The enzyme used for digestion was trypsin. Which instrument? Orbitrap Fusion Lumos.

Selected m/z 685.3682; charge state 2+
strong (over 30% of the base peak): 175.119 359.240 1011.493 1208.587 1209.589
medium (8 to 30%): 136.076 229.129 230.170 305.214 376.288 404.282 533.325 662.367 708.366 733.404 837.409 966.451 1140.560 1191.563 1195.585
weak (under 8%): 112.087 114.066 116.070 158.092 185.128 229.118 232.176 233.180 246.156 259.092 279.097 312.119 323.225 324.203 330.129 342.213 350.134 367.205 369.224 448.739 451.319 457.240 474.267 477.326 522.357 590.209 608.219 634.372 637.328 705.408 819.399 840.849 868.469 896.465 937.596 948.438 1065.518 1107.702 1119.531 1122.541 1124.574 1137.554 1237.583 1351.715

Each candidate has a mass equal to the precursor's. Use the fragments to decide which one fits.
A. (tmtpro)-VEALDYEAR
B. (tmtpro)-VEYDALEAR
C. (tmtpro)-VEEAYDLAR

Answer: C

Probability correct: 99%
Ion assignments:
  359.240 y3
  1011.493 b6
  175.119 y1
  733.404 b4
  708.366 y6
  662.367 b3
  404.282 b1
  966.451 y8
  837.409 y7
  136.076 imm Y
  305.214 whole tag
  376.288 a1
  229.129 y2-NH3
  533.325 b2
  1124.574 b7
  158.092 y1-NH3
  246.156 y2
  474.267 y4
  896.465 b5
  350.134 internal AYD
  342.213 y3-NH3
  279.097 internal YD
  457.240 y4-NH3
  637.328 y5
  330.129 internal EEA
  634.372 a3
  185.128 internal LA
  112.087 imm R-NH3
  705.408 a4
  819.399 y7-H2O
  868.469 a5
  259.092 internal EE
  229.118 internal DL
  312.119 internal EEA-H2O
  948.438 y8-H2O